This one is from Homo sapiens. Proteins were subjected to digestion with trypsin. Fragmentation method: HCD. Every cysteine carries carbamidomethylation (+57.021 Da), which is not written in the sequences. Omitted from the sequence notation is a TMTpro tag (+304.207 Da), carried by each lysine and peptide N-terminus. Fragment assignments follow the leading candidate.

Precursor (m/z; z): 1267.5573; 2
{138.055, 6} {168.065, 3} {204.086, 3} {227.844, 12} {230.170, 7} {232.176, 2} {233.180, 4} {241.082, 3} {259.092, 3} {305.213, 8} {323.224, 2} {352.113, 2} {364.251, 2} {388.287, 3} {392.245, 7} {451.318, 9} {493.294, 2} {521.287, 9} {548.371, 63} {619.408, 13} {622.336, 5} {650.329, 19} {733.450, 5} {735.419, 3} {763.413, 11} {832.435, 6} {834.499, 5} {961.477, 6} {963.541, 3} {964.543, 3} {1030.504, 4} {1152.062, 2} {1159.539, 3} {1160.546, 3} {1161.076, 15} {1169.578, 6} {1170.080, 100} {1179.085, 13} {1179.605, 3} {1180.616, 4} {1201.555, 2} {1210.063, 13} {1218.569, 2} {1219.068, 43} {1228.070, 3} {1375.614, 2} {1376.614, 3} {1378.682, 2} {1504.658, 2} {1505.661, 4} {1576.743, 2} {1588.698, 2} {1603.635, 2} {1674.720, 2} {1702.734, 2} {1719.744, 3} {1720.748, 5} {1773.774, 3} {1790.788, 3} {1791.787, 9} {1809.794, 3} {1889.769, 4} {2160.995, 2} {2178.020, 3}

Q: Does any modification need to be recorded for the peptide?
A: Yes, it has phosphorylation on S5 and phosphorylation on S7.

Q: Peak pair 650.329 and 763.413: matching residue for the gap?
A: Gap of 113.084 observed, consistent with residue mass 113.084 for leucine or isoleucine (L/I).

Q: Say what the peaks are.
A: y1 = 451.318; y2 = 548.371; y3 = 619.408; y4 = 733.450; y5 = 834.499; y6 = 963.541; y8 = 1179.605; b1 = 392.245; b2 = 521.287; b3 = 650.329; b4 = 763.413; b5-98 = 832.435; b6-98 = 961.477; a1 = 364.251; a2 = 493.294; a3 = 622.336; a4 = 735.419; prec-98(2+) = 1218.569; tag ion = 305.213; y6 isotope = 964.543; y8 isotope = 1180.616

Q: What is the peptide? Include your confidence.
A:
* SEEIS[+79.9663]ES[+79.9663]ESEETNAPK - 0.85
* SEEIS[+79.9663]ESES[+79.9663]EETNAPK - 0.10

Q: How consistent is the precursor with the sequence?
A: We calculate m/z 1267.5576, so the error is -0.3 ppm.